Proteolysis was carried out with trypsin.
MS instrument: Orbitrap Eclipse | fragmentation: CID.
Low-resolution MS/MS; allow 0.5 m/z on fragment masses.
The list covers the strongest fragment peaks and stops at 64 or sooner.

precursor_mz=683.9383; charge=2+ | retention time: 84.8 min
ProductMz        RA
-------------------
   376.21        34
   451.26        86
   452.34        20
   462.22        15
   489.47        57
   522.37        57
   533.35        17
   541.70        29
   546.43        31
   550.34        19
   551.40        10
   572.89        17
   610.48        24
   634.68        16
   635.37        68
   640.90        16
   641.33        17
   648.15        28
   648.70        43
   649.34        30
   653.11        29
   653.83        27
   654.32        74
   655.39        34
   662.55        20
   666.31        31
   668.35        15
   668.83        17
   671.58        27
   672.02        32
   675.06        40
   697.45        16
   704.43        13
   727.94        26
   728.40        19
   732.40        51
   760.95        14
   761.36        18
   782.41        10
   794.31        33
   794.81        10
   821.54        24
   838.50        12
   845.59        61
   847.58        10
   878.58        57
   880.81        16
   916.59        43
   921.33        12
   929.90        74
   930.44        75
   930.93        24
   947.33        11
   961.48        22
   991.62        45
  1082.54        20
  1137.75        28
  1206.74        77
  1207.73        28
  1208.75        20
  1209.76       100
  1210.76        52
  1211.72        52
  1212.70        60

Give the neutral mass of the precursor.
Taking the proton mass 1.00728 off the m/z and then multiplying by 2 gives 1365.862 Da.

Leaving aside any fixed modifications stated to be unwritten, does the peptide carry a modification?
Yes, report a TMTpro tag on the N-terminus and a TMTpro tag on K7.

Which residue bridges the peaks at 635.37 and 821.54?
Gap 186.17: tryptophan (W), residue mass 186.08.

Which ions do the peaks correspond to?
376.21 is b(1)+ | 451.26 is y(1)+ | 452.34 is y(1)+ 13C | 489.47 is b(2)+ | 522.37 is y(2)+ | 546.43 is b(3)+ | 635.37 is y(3)+ | 675.06 is precursor-H2O++ | 732.40 is b(4)+ | 821.54 is y(4)+ | 845.59 is b(5)+ | 878.58 is y(5)+ | 916.59 is b(6)+ | 991.62 is y(6)+

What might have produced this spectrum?
- [TMTpro]-ALGWLAK[TMTpro] (near certain, 99%)